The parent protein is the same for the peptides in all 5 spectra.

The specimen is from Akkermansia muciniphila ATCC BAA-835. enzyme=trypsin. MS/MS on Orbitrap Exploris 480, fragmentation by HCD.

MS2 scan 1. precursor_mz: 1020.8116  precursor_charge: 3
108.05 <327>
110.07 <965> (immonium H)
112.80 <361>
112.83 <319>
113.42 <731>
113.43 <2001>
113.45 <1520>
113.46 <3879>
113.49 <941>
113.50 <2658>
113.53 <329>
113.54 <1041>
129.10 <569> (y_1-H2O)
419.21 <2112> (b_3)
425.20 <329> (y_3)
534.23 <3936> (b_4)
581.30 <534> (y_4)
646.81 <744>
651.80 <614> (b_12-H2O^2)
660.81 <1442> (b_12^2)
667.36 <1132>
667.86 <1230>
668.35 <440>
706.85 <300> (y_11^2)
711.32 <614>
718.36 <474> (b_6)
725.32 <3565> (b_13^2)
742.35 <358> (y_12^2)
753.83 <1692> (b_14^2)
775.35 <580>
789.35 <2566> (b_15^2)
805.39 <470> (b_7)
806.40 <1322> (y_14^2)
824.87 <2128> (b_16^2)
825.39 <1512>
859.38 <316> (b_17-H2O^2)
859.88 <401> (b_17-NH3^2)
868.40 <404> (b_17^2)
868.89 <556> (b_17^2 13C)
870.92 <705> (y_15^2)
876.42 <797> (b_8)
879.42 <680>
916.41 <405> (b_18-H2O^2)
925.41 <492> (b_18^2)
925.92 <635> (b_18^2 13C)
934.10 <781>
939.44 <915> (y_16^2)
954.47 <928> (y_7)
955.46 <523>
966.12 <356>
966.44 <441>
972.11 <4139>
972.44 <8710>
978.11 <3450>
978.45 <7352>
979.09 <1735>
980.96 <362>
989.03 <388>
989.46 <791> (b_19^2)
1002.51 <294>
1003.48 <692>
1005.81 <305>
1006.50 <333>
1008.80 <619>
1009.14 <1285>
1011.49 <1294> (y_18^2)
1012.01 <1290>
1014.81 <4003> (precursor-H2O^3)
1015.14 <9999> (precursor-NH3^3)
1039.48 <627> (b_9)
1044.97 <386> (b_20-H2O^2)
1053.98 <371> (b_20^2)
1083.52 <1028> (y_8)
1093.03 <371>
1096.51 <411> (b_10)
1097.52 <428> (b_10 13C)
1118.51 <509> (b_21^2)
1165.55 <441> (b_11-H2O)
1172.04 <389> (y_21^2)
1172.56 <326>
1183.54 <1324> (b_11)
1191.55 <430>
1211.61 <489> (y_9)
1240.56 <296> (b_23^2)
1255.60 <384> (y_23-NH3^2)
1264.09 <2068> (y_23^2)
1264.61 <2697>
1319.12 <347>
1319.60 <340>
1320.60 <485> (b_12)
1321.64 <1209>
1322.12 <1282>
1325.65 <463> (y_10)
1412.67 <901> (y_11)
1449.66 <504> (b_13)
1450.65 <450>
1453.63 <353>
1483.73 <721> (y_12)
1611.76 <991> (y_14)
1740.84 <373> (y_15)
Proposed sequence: RFDDALSAYGSHEGAASNKEEMLRYDK
ID confidence: 0.99

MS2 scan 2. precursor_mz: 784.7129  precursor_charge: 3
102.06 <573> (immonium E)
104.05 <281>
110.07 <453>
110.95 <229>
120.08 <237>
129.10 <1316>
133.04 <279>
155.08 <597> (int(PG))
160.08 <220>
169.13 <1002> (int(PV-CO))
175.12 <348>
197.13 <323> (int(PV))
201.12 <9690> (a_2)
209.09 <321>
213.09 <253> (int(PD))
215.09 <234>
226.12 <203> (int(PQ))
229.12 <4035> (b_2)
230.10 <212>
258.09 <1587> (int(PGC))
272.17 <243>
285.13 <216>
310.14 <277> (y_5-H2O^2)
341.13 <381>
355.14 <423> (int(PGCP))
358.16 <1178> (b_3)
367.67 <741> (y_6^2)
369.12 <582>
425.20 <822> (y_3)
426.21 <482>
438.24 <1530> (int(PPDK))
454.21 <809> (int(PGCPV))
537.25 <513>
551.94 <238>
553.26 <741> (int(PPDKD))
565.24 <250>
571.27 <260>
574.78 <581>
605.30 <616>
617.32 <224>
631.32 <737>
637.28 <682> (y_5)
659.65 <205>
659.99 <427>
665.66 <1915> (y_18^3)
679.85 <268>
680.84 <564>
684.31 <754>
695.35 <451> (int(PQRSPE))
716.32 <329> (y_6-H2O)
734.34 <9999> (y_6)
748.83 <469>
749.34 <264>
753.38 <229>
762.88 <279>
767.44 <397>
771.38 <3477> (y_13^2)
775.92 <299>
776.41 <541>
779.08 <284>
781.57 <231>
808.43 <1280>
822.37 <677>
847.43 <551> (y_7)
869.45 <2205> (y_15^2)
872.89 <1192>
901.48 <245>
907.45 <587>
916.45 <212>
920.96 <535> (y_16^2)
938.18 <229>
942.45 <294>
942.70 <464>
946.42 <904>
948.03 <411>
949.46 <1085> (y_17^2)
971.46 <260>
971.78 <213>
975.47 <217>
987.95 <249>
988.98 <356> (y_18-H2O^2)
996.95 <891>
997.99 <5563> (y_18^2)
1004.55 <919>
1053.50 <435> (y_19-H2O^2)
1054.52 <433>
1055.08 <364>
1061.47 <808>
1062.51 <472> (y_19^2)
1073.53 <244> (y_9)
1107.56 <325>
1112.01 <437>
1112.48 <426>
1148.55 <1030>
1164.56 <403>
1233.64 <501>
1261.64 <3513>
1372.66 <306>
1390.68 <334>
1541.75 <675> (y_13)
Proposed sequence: DIEPGCPVPQRSPEIPPDKDY
ID confidence: 0.99

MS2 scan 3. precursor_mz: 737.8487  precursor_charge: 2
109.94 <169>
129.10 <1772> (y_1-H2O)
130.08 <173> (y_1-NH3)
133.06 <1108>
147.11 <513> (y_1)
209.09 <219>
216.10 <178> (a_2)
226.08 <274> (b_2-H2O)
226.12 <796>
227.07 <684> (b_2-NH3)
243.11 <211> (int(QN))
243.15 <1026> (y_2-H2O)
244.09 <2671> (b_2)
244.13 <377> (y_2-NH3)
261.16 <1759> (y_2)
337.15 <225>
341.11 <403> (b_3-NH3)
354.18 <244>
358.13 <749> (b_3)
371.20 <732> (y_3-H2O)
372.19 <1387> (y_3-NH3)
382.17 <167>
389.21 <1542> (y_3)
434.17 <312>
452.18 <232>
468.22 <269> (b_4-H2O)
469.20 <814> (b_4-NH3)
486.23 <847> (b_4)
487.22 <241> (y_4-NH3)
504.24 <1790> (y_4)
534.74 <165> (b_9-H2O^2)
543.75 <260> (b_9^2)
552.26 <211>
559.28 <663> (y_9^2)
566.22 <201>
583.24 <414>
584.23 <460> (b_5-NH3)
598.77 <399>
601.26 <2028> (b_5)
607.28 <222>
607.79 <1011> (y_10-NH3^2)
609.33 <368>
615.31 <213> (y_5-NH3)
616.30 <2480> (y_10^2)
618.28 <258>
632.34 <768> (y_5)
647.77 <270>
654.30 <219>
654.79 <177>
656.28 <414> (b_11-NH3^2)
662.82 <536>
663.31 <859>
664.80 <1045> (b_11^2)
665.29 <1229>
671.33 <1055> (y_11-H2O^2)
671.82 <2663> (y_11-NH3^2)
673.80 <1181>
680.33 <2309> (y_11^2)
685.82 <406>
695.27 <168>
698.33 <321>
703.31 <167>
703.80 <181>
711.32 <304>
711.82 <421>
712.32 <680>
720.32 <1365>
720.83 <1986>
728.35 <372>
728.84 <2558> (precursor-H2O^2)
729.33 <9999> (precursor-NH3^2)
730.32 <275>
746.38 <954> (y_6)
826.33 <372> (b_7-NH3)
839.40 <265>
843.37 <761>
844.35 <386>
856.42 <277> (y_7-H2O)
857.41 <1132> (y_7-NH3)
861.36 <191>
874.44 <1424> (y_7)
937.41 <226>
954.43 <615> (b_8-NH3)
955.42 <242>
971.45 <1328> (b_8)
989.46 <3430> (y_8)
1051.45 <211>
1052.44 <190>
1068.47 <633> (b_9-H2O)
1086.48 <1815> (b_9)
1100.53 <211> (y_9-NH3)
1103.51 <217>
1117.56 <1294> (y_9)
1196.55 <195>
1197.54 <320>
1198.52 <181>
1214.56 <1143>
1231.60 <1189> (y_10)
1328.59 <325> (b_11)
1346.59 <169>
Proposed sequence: DQNKDQNKDQNK
ID confidence: 0.99

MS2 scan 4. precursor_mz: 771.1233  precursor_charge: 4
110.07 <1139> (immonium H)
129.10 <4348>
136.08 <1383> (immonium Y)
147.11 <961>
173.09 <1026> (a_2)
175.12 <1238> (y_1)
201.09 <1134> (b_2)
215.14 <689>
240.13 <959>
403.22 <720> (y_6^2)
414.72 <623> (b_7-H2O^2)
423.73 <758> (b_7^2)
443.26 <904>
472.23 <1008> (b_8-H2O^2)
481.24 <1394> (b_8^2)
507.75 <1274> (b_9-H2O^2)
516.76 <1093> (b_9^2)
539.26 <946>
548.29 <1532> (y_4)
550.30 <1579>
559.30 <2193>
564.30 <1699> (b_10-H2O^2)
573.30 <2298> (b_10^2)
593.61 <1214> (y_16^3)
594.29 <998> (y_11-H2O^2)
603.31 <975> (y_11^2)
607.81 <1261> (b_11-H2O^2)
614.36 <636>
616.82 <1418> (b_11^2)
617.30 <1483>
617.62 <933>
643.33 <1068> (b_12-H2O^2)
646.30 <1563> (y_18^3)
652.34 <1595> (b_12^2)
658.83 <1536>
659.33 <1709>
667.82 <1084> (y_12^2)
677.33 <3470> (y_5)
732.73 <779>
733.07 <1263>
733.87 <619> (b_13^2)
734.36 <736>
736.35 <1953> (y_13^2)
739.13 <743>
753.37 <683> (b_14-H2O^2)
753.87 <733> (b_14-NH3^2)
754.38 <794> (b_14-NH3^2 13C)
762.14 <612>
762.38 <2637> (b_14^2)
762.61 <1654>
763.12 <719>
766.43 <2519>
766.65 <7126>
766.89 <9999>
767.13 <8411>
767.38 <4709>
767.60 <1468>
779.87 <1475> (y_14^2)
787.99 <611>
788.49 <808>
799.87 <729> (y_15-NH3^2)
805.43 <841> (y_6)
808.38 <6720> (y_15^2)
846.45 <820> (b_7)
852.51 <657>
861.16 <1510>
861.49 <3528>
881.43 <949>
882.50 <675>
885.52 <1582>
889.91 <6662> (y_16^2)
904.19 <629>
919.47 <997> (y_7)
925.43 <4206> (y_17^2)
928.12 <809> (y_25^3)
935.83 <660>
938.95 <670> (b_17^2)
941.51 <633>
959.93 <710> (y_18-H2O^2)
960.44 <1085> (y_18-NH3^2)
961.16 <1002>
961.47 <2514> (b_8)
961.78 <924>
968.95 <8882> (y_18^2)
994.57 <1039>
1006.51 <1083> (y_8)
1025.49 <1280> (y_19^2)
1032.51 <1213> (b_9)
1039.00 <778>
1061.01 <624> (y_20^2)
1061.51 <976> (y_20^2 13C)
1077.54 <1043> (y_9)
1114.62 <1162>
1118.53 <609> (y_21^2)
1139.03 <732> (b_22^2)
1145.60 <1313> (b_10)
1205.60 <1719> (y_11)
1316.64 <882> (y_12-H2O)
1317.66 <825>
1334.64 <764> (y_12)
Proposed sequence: EAVKRFDDALSAYGSHEGAASNKEEMLR
ID confidence: 0.99

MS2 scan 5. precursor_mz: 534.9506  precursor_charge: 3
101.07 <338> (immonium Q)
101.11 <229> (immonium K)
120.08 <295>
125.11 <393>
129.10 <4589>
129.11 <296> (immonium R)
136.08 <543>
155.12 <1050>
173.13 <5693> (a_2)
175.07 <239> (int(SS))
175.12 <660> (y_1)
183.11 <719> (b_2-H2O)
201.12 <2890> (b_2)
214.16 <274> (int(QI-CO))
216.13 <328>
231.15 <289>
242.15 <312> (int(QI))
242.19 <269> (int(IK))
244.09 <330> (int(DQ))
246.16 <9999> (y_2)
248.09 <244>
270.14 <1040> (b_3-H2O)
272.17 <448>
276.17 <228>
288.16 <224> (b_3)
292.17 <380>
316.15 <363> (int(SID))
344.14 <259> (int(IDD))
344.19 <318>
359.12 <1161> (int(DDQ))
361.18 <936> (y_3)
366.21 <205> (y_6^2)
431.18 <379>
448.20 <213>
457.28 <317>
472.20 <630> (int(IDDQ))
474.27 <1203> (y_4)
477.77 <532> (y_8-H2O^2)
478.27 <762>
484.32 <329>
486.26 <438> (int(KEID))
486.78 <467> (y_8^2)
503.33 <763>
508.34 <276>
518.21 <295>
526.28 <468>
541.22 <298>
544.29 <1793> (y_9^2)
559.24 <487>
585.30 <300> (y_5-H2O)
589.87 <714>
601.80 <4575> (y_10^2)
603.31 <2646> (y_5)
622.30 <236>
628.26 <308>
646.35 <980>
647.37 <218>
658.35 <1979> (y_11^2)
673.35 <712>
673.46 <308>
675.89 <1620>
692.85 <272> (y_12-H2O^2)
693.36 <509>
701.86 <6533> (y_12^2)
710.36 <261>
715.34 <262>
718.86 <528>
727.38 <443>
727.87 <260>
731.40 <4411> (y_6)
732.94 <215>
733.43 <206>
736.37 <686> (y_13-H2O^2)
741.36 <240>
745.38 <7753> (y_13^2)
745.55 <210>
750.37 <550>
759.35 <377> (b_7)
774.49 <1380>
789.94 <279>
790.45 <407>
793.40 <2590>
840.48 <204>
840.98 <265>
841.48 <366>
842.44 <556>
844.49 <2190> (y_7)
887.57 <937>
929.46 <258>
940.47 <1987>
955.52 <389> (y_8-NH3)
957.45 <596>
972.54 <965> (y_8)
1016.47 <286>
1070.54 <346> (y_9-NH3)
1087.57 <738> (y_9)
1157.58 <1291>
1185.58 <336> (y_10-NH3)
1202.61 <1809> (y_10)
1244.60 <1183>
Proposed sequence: LSSIDDQIKEIDAR
ID confidence: 0.99
Probably mixed in: SKQLTDIGDYKITGLSIRK (4+, m/z 534.81): b_2 216.13, b_3 344.19, b_4 457.28, y_4 503.33, b_6 673.35, y_7 774.49, y_8 887.57

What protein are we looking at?
von Willebrand factor type A (Amuc_1777, B2UMN9).

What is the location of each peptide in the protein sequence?
LSSIDDQIKEIDAR (468-481), EAVKRFDDALSAYGSHEGAASNKEEMLR (494-521), RFDDALSAYGSHEGAASNKEEMLRYDK (498-524), DQNKDQNKDQNK (549-560), DIEPGCPVPQRSPEIPPDKDY (734-754).

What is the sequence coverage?
Coverage 10% (78/754 residues).